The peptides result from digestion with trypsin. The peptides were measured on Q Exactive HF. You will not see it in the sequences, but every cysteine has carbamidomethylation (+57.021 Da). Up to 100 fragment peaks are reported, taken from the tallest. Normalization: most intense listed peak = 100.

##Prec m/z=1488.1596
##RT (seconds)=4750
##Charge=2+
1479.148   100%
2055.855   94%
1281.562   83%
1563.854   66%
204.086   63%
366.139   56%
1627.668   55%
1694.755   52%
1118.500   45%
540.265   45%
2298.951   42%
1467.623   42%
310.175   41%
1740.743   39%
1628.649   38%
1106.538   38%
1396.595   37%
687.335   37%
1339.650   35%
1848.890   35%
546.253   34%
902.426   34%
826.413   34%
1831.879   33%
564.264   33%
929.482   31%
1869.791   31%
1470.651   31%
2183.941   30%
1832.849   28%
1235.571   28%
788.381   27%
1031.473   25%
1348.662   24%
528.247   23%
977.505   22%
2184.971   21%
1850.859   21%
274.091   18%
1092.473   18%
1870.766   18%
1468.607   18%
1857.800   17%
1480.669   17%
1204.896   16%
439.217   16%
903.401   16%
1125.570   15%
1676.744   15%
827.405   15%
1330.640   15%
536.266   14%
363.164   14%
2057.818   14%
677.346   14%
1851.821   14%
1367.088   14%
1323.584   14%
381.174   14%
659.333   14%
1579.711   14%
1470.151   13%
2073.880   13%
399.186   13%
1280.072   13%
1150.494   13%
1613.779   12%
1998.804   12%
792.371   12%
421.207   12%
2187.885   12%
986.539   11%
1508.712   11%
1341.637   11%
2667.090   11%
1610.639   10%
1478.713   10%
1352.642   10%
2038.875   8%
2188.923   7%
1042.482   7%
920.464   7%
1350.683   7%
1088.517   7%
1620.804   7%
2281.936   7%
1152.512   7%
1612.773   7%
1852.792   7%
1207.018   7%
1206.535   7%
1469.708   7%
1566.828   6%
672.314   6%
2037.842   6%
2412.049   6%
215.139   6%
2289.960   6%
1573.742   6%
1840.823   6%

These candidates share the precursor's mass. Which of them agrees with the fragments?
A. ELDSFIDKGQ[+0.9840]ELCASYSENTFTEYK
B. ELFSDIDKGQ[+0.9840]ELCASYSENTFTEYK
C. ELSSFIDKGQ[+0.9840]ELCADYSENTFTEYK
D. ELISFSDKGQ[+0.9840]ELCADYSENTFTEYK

The answer is C.

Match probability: 99%
Fragment annotation: a2+ 215.139; y2+ 310.175; internal NTF 363.164; b4-H2O+ 399.186; y3-H2O+ 421.207; y3+ 439.217; y4+ 540.265; b5-H2O+ 546.253; b5+ 564.264; b6-H2O+ 659.333; b6+ 677.346; y5+ 687.335; y6+ 788.381; b7+ 792.371; y7+ 902.426; b8+ 920.464; b9+ 977.505; y8+ 1031.473; b10-H2O+ 1088.517; y18++ 1092.473; b10+ 1106.538; y9+ 1118.500; y20++ 1206.535; b11+ 1235.571; y21++ 1280.072; y10+ 1281.562; y22++ 1323.584; b12-H2O+ 1330.640; b12+ 1348.662; y23++ 1367.088; y11+ 1396.595; y12+ 1467.623; precursor-H2O++ 1479.148; b13+ 1508.712; b14+ 1579.711; y13-NH3+ 1610.639; y13+ 1627.668; b15-H2O+ 1676.744; b15+ 1694.755; y14+ 1740.743; b16-NH3+ 1840.823; y15-NH3+ 1852.792; b16+ 1857.800; y15+ 1869.791; y16+ 1998.804; y17-H2O+ 2037.842; y17+ 2055.855; b18+ 2073.880; y18+ 2183.941; y19-NH3+ 2281.936; y19+ 2298.951; y20+ 2412.049